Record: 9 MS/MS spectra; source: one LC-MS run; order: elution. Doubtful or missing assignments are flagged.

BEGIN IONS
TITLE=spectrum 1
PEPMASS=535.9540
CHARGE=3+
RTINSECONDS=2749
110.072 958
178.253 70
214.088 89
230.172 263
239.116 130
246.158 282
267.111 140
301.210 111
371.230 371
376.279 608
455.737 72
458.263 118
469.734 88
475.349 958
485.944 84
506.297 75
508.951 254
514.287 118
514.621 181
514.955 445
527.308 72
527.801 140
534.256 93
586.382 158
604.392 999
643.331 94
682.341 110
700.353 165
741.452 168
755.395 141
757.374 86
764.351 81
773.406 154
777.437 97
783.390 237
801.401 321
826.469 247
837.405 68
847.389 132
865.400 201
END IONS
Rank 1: [TMT6plex]-AM[Dioxidation]NEGTHEVK[TMT6plex]
Estimated probability: 0.85
Close rivals: none in contention
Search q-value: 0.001
Peak labels:
y_1 376.279
y_2 475.349
y_3 604.392
y_4 741.452
y_4++ 371.230
b_1 301.210
b_5 764.351
b_6 865.400
y_3-H2O 586.382
b_6-H2O 847.389
a_6 837.405
int. TH 239.116
int. HE 267.111
imm(H) 110.072
whole tag 230.172

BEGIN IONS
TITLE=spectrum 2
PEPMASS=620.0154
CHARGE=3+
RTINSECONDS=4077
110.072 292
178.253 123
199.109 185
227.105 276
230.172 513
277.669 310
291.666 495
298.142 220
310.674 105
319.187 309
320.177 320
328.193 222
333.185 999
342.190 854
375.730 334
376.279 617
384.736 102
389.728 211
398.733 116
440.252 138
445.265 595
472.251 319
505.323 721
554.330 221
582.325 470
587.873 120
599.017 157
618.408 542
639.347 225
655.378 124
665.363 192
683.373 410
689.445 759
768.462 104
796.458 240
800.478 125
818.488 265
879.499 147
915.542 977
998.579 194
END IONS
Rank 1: [TMT6plex]-TNHTIM[Oxidation]PEALEK[TMT6plex]
Estimated probability: 0.99
Close rivals: none in contention
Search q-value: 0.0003
Peak labels:
y_1 376.279
y_2 505.323
y_3 618.408
y_4 689.445
y_5 818.488
y_6 915.542
b_2 445.265
b_3 582.325
b_3++ 291.666
b_4 683.373
b_4++ 342.190
b_5 796.458
b_5++ 398.733
b_6++ 472.251
y_5-H2O 800.478
y_7-CH4SO 998.579
b_4-H2O 665.363
b_4-H2O++ 333.185
b_5-H2O++ 389.728
b_6-CH4SO 879.499
a_3 554.330
a_4 655.378
a_5 768.462
int. PE-CO 199.109
int. PE 227.105
int. PEA 298.142
imm(H) 110.072
whole tag 230.172

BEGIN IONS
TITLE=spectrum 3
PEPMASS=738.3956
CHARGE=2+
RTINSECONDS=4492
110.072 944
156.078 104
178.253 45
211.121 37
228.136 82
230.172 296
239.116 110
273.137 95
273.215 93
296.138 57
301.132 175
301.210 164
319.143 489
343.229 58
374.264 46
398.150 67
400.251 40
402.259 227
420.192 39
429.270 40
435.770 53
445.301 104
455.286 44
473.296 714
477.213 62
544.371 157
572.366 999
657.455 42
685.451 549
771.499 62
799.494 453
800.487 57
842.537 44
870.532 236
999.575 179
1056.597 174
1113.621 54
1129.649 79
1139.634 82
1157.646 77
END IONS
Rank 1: [TMT6plex]-ATAVLNAEGTHY
Estimated probability: 0.99
Close rivals: none in contention
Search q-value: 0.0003
Peak labels:
y_2 319.143
y_3 420.192
y_4 477.213
b_1 301.210
b_2 402.259
b_3 473.296
b_4 572.366
b_5 685.451
b_6 799.494
b_7 870.532
b_8 999.575
b_9 1056.597
b_10 1157.646
y_2-H2O 301.132
b_3-H2O 455.286
b_10-H2O 1139.634
a_1 273.215
a_2 374.264
a_3 445.301
a_4 544.371
a_5 657.455
a_6 771.499
a_7 842.537
a_10 1129.649
int. TH-CO 211.121
int. LN 228.136
int. TH 239.116
int. GTH 296.138
imm(H) 110.072
whole tag 230.172

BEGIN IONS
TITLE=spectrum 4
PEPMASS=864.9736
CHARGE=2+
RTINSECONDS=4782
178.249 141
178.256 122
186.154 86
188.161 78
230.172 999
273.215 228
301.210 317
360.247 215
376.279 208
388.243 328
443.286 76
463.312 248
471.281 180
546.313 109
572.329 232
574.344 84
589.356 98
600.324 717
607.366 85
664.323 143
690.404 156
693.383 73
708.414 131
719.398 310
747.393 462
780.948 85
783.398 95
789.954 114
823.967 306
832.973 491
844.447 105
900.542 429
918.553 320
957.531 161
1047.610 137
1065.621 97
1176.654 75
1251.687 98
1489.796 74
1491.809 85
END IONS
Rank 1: unassigned

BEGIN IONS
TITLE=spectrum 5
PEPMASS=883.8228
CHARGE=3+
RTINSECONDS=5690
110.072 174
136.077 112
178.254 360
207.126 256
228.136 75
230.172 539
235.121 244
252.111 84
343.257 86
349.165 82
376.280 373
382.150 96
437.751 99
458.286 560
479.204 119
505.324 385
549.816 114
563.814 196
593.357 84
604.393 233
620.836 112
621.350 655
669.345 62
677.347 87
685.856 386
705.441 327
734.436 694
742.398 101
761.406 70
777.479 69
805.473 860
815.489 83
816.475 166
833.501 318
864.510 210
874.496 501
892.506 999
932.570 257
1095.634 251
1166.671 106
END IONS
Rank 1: unassigned

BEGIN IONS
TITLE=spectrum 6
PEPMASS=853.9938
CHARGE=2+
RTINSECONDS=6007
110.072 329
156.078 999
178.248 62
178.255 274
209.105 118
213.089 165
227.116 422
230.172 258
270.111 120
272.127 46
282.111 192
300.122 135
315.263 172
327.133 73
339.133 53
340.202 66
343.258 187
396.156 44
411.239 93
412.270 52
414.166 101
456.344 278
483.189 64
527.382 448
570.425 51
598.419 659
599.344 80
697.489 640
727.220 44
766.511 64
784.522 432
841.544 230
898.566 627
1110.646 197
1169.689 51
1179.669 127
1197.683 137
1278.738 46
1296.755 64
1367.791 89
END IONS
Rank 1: [TMT6plex]-ILAAVSGGPDSVALAH
Estimated probability: 0.99
Close rivals: none in contention
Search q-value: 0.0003
Peak labels:
y_1 156.078
y_2 227.116
y_3 340.202
y_4 411.239
b_1 343.258
b_2 456.344
b_3 527.382
b_4 598.419
b_5 697.489
b_6 784.522
b_7 841.544
b_8 898.566
b_10 1110.646
b_11 1197.683
b_12 1296.755
b_13 1367.791
y_2-H2O 209.105
b_6-H2O 766.511
b_11-H2O 1179.669
b_12-H2O 1278.738
a_1 315.263
a_4 570.425
a_11 1169.689
int. PD 213.089
int. GPD 270.111
int. PDS-H2O 282.111
int. PDS 300.122
int. GGPD 327.133
imm(H) 110.072
whole tag 230.172

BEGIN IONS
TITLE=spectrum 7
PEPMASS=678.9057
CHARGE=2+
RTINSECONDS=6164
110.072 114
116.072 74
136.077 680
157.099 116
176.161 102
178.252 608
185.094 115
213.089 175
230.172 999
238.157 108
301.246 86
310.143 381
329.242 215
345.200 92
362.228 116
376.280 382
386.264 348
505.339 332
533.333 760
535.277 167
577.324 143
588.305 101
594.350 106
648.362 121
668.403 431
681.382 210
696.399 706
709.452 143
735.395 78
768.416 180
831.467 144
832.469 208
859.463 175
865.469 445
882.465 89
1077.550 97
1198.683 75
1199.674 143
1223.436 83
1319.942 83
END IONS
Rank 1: [TMT6plex]-DW[Trp->Kynurenin]LSFVK[TMT6plex]
Estimated probability: 0.40
Close rivals: none in contention
Peak labels:
y_1 376.280
y_4 709.452
b_1 345.200
b_2 535.277
b_3 648.362
b_4 735.395
b_5 882.465
whole tag 230.172

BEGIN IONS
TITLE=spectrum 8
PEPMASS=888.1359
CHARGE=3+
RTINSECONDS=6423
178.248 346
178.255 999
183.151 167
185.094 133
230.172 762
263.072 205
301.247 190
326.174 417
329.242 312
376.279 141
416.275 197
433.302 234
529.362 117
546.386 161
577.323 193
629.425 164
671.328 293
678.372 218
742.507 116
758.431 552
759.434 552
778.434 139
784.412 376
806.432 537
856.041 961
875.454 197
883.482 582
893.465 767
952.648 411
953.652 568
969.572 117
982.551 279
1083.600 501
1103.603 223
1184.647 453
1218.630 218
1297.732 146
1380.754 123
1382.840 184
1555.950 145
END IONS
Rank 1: [TMT6plex]-AEFTQSPIDM[Oxidation]LTTVVIGNSHTR
Estimated probability: 0.99
Close rivals: none in contention
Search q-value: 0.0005
Peak labels:
y_6 671.328
y_7 784.412
y_8 883.482
y_9 982.551
y_10 1083.600
y_11 1184.647
y_12 1297.732
b_3 577.323
b_4 678.372
b_5 806.432
b_6 893.465
b_8 1103.603
b_9 1218.630
b_6-H2O 875.454
a_5 778.434
int. PID 326.174
whole tag 230.172

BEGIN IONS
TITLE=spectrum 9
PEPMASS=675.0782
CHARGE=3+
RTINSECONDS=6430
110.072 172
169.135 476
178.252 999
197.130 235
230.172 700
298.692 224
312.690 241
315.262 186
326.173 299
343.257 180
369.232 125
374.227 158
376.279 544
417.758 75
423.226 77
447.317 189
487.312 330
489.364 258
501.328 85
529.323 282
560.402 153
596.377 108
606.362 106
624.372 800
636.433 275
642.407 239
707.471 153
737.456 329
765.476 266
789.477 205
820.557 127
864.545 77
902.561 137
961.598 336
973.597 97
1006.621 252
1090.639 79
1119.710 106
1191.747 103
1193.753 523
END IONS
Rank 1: unidentified

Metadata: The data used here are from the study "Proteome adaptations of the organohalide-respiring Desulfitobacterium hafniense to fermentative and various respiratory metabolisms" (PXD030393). The biological material was derived from Desulfitobacterium hafniense DCB-2. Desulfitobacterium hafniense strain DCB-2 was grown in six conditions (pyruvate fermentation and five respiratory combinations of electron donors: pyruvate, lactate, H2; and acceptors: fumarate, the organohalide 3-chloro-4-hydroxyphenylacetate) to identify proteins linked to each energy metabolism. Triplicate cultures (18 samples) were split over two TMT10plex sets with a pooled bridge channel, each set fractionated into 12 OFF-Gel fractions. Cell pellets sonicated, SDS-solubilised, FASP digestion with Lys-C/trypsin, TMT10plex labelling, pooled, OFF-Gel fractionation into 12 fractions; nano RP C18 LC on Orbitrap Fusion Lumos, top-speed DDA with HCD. Sample conditions: strain: DCB-2; material: cells; extract: OFF-Gel peptide fraction; fraction: 05. Proteolysis: trypsin. MS2 spectra: HCD, acquired on Orbitrap Fusion Lumos.